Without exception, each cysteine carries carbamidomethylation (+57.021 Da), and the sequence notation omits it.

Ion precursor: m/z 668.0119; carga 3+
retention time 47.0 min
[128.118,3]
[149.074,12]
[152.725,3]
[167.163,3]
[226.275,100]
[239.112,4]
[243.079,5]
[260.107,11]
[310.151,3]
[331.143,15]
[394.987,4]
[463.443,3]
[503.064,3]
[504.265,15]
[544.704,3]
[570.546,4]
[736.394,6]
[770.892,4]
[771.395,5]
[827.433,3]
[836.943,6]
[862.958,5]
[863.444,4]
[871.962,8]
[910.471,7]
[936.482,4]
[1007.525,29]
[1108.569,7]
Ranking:
- MQAILEAHTPPSGSLGAGHK (confidence 90%)
Mods: none
Cleavages seen: 5 of 19
Protein's organism: Chlamydomonas reinhardtii
Precursor neutral mass: 2001.014 Da
Residues the ladder does not order: M1-Q2, I4-H8, P11-K20
Marked peaks:
[128.118,3] = ?
[149.074,12] = ?
[152.725,3] = ?
[167.163,3] = ?
[226.275,100] = ?
[239.112,4] = HT internal
[243.079,5] = b2-NH3
[260.107,11] = b2
[310.151,3] = AHT internal
[331.143,15] = b3
[394.987,4] = ?
[463.443,3] = ?
[503.064,3] = ?
[504.265,15] = y11++
[544.704,3] = ?
[570.546,4] = ?
[736.394,6] = ?
[770.892,4] = y16-H2O++
[771.395,5] = y16-NH3++
[827.433,3] = y17-H2O++
[836.943,6] = ?
[862.958,5] = y18-H2O++
[863.444,4] = y18-NH3++
[871.962,8] = y18++
[910.471,7] = y10
[936.482,4] = ?
[1007.525,29] = y11
[1108.569,7] = y12

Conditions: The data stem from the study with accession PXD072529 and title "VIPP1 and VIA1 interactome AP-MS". The study's record names Synechocystis sp. PCC 6803 and Chlamydomonas reinhardtii. Recorded for this sample: extract: co-immunoprecipitation eluate, in-gel trypsin digest. enzyme=trypsin. Fragmentation mode: HCD.